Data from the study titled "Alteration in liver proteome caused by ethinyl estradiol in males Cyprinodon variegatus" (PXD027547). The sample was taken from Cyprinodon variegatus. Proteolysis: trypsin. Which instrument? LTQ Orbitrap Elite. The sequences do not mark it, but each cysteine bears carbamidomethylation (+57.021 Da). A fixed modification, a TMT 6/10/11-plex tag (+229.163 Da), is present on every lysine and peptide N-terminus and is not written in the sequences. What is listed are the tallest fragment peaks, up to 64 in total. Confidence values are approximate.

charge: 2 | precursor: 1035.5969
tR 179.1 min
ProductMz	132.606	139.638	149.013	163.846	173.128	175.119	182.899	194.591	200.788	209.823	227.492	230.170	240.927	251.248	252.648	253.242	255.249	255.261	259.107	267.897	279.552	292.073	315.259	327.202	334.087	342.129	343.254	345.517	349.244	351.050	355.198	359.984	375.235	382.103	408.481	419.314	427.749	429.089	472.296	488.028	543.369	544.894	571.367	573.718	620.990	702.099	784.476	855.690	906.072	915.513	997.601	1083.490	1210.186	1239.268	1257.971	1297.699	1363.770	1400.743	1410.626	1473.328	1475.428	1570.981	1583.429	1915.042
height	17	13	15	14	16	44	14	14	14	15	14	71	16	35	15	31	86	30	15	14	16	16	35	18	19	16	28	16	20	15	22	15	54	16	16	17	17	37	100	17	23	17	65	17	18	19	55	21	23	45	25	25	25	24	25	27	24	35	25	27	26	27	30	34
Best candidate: IEVVNMLVPSAVVDTVR [0.99]
Modified residues: only the fixed ones | Elemental formula: C89[13C]4H161N22[15N]O27S | Precursor mass error: +1.7 ppm | Explained intensity: 34% | Backbone bonds with an ion: 8 of 16 | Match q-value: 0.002 | Protein match: Erlin-1 (A0A3Q2CD34) | Species: Cyprinodon variegatus | Order taken from the database: L7-D14, T15-V16
What each peak is: [(175.119, "y1"), (230.170, "tag ion"), (315.259, "a1"), (343.254, "b1"), (355.198, "internal VPSA"), (375.235, "y3"), (472.296, "b2"), (543.369, "a3"), (571.367, "b3"), (784.476, "b5"), (915.513, "b6"), (1400.743, "y13")]